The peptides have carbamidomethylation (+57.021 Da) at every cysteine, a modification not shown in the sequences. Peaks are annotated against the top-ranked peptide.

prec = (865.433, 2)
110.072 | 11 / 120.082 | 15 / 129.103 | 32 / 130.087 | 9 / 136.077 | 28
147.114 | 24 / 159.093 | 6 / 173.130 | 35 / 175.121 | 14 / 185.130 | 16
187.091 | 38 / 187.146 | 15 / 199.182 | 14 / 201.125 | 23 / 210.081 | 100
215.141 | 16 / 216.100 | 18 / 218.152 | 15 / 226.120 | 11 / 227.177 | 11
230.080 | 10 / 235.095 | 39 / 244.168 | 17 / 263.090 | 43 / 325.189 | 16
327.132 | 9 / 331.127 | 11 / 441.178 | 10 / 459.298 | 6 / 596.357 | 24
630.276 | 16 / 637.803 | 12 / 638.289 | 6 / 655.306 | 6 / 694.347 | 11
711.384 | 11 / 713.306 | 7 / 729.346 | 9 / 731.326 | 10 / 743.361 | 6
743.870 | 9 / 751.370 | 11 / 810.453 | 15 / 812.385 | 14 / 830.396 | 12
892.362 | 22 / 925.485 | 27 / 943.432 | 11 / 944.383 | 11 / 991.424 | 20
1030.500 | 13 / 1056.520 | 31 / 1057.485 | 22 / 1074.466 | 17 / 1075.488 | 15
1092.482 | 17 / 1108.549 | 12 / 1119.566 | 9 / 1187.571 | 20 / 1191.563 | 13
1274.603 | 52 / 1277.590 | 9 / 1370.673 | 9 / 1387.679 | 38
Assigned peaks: y1 at 147.114, y2 at 218.152, y4 at 459.298, y5 at 596.357, y6 at 711.384, y7 at 810.453, y8 at 925.485, y9 at 1056.520, y10 at 1187.571, y11 at 1274.603, y11 2+ at 637.803, y12 at 1387.679, y12 2+ at 694.347, y1-H2O at 129.103, y1-NH3 at 130.087, y2-NH3 at 201.125, y12-NH3 at 1370.673, b4-H2O at 325.189, imm(H) at 110.072
Hits:
  GATILSMMDVDHQIAK: 90%
PTMs: none
Theoretical neutral mass: 1728.8539 Da
Share of listed intensity explained: 33%
Source protein: T-complex protein 1 subunit epsilon (CCT5, P48643)
Residues: 74-89
Order taken from the database: G1-I4, Q13-I14

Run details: Species of origin: Homo sapiens. Method used for fragmentation: HCD.